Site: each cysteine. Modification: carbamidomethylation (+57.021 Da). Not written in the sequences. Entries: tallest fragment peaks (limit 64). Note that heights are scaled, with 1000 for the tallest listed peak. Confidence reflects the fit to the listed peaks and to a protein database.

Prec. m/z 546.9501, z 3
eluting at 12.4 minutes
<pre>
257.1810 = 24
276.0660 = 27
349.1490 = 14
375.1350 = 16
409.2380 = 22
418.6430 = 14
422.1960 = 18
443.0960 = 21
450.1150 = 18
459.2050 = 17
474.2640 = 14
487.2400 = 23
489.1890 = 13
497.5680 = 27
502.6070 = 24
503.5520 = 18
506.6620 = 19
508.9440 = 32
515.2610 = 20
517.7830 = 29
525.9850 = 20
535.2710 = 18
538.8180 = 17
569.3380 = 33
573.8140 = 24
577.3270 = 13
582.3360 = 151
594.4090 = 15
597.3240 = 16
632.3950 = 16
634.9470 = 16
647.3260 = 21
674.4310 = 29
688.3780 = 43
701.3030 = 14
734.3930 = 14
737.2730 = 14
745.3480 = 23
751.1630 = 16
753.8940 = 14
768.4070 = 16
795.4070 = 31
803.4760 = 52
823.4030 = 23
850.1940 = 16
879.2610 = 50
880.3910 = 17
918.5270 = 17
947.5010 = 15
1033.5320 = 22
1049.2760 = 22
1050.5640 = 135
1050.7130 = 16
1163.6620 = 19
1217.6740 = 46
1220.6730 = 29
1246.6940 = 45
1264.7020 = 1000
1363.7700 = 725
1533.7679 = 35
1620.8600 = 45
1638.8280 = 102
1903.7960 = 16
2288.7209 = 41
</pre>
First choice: DCVTLVRPVHDEAK
Match confidence: probable, 90%
Chemical formula: C69H115N21O23S
Calculated mass: 1637.8195 Da
Intensity explained: 67%
Backbone bonds with an ion: 5 of 13
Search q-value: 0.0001
Order not fixed by the main ion series: D1-C2, V6-R7, P8-K14
Identified fragments:
795.4070 y7
1050.5640 y9
1163.6620 y10
582.3360 y10++
1264.7020 y11
1363.7700 y12
276.0660 b2
375.1350 b3
1033.5320 y9-NH3
573.8140 y10-NH3++
1246.6940 y11-H2O
753.8940 y13-NH3++
1638.8280 precursor

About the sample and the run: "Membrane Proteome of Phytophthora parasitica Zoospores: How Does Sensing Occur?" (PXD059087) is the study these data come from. The sample derives from Phytophthora nicotianae. Conditions of this sample: material: zoospore flagella membrane fraction; time: zoospore stage; medium: V8 liquid medium, then 2% water agar for 7 days, zoospores released in water; extract: membrane-enriched (Mem-PER), SDS-PAGE gel band in-gel tryptic digest. Proteolysis was carried out with trypsin. Instrument = timsTOF Pro.